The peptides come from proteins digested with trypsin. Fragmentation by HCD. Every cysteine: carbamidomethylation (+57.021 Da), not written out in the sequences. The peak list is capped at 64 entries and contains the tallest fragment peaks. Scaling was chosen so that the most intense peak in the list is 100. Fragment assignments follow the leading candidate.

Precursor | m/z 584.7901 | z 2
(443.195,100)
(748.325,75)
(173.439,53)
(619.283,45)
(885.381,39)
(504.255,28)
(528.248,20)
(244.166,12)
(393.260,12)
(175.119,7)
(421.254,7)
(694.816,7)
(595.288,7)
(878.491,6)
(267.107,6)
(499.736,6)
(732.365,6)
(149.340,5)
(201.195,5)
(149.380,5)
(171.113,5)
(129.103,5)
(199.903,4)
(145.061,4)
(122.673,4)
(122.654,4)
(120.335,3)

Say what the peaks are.
171.113 b2, 175.119 y1, 393.260 a4, 421.254 b4, 443.195 y7++, 499.736 y8++, 504.255 y4, 528.248 y9++, 619.283 y5, 748.325 y6, 885.381 y7

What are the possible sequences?
* LGIHEDSQNR 99%

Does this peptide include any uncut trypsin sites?
None were missed.

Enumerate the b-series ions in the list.
b2 and b4.

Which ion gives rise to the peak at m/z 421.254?
The ion b4 gives the peak at m/z 421.254; it corresponds to the first 4 residues (LGIH), charge 1+.